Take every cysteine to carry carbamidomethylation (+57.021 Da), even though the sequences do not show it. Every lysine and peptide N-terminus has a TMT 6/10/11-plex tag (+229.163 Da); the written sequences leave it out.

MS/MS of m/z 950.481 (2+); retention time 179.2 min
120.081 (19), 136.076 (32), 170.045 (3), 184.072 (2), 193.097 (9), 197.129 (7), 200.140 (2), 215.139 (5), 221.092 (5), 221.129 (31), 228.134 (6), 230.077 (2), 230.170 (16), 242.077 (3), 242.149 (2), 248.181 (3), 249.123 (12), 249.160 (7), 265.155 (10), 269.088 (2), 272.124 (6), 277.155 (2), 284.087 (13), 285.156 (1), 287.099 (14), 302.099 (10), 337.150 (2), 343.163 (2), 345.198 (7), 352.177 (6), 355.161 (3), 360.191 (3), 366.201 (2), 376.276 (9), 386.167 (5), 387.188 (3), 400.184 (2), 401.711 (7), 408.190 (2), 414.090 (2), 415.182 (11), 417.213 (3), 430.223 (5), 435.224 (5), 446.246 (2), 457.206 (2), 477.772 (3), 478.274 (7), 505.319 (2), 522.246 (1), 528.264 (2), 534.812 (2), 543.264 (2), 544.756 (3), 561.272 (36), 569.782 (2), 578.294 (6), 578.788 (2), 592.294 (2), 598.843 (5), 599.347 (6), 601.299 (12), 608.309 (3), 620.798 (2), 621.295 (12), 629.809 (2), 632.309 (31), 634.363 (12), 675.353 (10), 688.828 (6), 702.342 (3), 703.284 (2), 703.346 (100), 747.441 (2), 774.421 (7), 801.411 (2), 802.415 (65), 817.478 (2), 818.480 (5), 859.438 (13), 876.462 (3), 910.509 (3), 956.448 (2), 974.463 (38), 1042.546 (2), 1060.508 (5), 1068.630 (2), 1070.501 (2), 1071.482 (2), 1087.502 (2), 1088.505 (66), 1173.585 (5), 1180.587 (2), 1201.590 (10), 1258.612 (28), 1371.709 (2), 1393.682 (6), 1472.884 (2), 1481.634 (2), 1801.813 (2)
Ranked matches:
1) DTDAAVGDNIGYITFV (99%)
Elemental formula: C82[13C]4H131N18[15N]O29
Calculated mass: 1898.9465 Da
Cleavages seen: 13 of 15
Protein: Actin-related protein 2/3 complex subunit 2 (ARPC2, O15144)
Position in protein: 211-226
Observed mass: 1898.947 Da
Specificity: one end was not made by the enzyme
Residues the ladder does not order: Y12-I13, F15-V16
Ions assigned: 120.081: Imm-F | 136.076: Imm-Y | 193.097: internal GY-CO | 197.129: internal IT-H2O | 200.140: internal NI-CO | 215.139: internal IT | 221.092: internal GY | 221.129: internal TF-CO | 228.134: internal NI | 230.077: internal DN | 230.170: cleaved tag | 242.149: internal AAV | 249.123: internal TF | 249.160: internal YI-CO | 265.155: y2 | 272.124: internal VGD | 277.155: internal YI | 285.156: internal NIG | 287.099: internal GDN | 343.163: internal DNI | 345.198: b1 | 366.201: y3 | 386.167: internal VGDN | 400.184: internal GDNI | 435.224: internal GYIT | 446.246: b2 | 543.264: b3-H2O | 561.272: b3 | 632.309: b4 | 675.353: a5 | 703.346: b5 | 774.421: a6 | 802.415: b6 | 859.438: b7 | 956.448: b8-H2O | 974.463: b8 | 1060.508: a9 | 1070.501: b9-H2O | 1071.482: b9-NH3 | 1088.505: b9 | 1180.587: y11-NH3 | 1201.590: b10 | 1258.612: b11

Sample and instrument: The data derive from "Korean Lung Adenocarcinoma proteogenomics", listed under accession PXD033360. Source species: Homo sapiens. enzyme=trypsin. How were the spectra acquired? On Q Exactive, using HCD.